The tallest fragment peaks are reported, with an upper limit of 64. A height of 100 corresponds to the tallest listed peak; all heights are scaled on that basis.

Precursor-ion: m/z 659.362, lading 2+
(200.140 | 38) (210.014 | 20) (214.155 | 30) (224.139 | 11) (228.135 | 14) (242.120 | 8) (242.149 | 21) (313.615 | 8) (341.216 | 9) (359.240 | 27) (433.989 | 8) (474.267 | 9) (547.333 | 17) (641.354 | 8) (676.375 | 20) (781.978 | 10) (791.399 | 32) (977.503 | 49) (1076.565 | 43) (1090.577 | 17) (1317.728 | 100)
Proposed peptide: QLVSVDEPFKR
Certainty: 0.99
Mods: none
Explained intensity: 47%
Bond coverage: 5 of 10
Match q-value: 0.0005
Matched peaks: a2+ 214.16, b2-H2O+ 224.14, b2+ 242.15, b3+ 341.22, y4+ 547.33, y5+ 676.38, y6+ 791.40, y8+ 977.50, y9+ 1076.57

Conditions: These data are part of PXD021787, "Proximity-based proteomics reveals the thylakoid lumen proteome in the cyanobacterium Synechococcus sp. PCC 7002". Organisms in this study: Synechococcus sp. and Picosynechococcus sp. PCC 7002. Sample conditions: strain: PCC 7002; material: cells; medium: A+ medium, 37 °C, continuous light; treatment: biotin-phenol 2.5 mM 30 min then H2O2 10 mM 1 min (APEX2 labelling); extract: streptavidin enrichment of biotinylated proteins, on-bead trypsin digest. The digesting enzyme was trypsin. Spectra from Q Exactive HF-X. The peak lists were processed by MaxQuant, which moves fragments of known charge to their 1+ m/z.